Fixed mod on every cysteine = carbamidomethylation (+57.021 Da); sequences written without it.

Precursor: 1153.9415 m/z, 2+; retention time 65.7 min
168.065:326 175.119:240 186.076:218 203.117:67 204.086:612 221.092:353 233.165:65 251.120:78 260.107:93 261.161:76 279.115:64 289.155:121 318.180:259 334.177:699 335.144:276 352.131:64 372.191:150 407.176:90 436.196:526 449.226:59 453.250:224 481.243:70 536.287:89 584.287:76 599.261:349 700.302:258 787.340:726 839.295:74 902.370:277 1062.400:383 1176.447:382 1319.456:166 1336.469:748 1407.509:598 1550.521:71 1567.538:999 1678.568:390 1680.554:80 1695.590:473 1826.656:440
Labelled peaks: y1 +R at 175.119, y2 +C at 335.144, y3 +T at 436.196, y4 +Y at 599.261, y5 +T at 700.302, y6 +S at 787.340, y7 +D at 902.370, y8 +C at 1062.400, y9 +N at 1176.447, y10 +C at 1336.469, y11 +A at 1407.509, y12 +C at 1567.538, y13 +Q at 1695.590, y14 +M at 1826.656, b2 +YG at 221.092, b3 +L at 334.177, b4 +F at 481.243, y10-17 at 1319.456, y12-17 at 1550.521, y13-17 at 1678.568, y13-18(2+) at 839.295, a4 at 453.250, internal-LF-28 at 233.165, internal-FM-28 at 251.120, internal-MQ at 260.107, internal-LF at 261.161, internal-FM at 279.115, internal-GLF at 318.180, internal-FMQ at 407.176
Top candidate: YGLFMQCACNCDSTYTCR
Confidence: firm, 99%
Formula: C93H139N27O32S5
Precursor mass error: +0.1 ppm
Bond coverage: 16 of 17
Order not shown by the fragments: Y1-G2

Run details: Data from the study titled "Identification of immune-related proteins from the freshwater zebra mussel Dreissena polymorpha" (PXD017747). Taxon: Dreissena polymorpha. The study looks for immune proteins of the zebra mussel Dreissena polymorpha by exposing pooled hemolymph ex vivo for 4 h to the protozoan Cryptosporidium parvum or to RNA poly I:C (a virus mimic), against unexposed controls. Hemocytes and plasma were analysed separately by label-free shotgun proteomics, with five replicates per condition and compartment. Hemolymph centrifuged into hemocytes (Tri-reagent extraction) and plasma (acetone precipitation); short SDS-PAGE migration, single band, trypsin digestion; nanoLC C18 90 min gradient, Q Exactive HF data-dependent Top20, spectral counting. The digest was prepared with trypsin. The instrument used was Q Exactive HF.